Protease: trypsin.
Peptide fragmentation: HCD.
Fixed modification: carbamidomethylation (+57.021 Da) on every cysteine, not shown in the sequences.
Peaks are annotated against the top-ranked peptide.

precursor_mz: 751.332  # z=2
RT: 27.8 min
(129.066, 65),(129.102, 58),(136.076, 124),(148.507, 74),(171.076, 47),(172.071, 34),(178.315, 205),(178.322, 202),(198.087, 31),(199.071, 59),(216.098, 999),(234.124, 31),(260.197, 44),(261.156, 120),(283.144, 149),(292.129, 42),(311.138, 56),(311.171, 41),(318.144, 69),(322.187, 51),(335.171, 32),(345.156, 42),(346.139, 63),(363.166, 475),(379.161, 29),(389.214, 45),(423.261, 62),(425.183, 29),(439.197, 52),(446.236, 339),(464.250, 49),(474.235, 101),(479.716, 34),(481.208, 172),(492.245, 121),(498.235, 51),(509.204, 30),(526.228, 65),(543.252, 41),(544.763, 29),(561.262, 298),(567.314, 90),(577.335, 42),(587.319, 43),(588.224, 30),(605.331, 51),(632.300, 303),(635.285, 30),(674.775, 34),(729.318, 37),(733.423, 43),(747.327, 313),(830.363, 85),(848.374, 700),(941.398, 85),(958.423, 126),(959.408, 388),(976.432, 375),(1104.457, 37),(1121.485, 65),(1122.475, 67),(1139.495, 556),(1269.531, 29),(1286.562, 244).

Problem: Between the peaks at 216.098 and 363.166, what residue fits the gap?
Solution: A difference of 147.068 is observed; it matches phenylalanine (F), residue mass 147.068.

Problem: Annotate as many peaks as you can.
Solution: y2 261.156; y3 389.214; y4 446.236; y5 561.262; y6 632.300; y7 747.327; y8 848.374; y9 976.432; y10 1139.495; y11 1286.562; b2 216.098; b3 363.166; b4 526.228; b8 941.398; y1-H2O 129.102; y7-H2O 729.318; y8-H2O 830.363; y9-H2O 958.423; y9-NH3 959.408; y9-H2O²⁺ 479.716; y10-H2O 1121.485; y10-NH3 1122.475; y11-NH3 1269.531; b2-H2O 198.087; b2-NH3 199.071; b3-H2O 345.156; b3-NH3 346.139; b4-NH3 509.204; a3 335.171; a4 498.235; internal FY-CO 283.144; internal YQ 292.129; internal FY 311.138; internal NFY 425.183; internal FYQ 439.197; immonium Y 136.076

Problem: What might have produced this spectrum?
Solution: TNFYQTDAN[Deamidated]GQNK
Probability: 99%